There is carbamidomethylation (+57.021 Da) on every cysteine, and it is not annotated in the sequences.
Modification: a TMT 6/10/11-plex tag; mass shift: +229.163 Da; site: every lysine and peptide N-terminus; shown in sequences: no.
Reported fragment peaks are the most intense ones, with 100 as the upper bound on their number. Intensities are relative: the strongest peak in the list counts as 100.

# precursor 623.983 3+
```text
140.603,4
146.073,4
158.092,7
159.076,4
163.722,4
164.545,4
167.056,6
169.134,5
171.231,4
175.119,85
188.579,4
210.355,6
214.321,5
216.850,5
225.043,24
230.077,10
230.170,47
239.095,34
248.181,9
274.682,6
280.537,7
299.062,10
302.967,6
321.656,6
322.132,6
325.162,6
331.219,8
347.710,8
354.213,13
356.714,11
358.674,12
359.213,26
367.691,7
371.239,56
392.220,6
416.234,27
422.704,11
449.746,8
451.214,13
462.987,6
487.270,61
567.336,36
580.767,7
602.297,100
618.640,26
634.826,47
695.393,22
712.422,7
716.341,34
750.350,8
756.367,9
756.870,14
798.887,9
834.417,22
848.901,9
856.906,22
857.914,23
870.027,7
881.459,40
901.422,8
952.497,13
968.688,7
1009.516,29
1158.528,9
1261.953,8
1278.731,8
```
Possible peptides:
* EGADNQGAGEQGRPVR 0.99
PTMs: only the fixed ones | Theoretical neutral mass: 1868.9292 Da | Share of listed intensity explained: 67% | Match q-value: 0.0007 | Source protein: Y-box-binding protein 1 (YBX1, P67809) | Residues: 219-234 | Peptide ends: one end was not made by the enzyme | Order not fixed by the main ion series: Q6-G7, G9-E10, Q11-R13
Peaks accounted for:
b4+ 602.297
y1+ 175.119
b3+ 487.270
y3+ 371.239
y12++ 634.826
tag ion 230.170
y8-NH3+ 881.459
y5-NH3+ 567.336
b5+ 716.341
y10-NH3+ 1009.516
b2+ 416.234
b1+ 359.213
y6-NH3+ 695.393
y15++ isotope 756.870
y9-NH3+ 952.497
y3-NH3+ 354.213
y6++ 356.714
int DN 230.077
y15++ 756.367
b10+ 1158.528
b14++ 798.887
y8++ 449.746
b13++ 750.350
b7+ 901.422
a1+ 331.219
y6+ 712.422
y1-NH3+ 158.092

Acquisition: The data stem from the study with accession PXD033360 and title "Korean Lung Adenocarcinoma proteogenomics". Material from Homo sapiens was analysed. Recorded for this sample: material: lung tissue; clinical group: never-smoker lung adenocarcinoma without EGFR or ALK alteration; extract: tryptic peptides, high-pH reversed-phase fraction, global proteome; fraction: 19. Proteolysis was carried out with trypsin. Peptides were fragmented with HCD and the spectra were recorded on Q Exactive.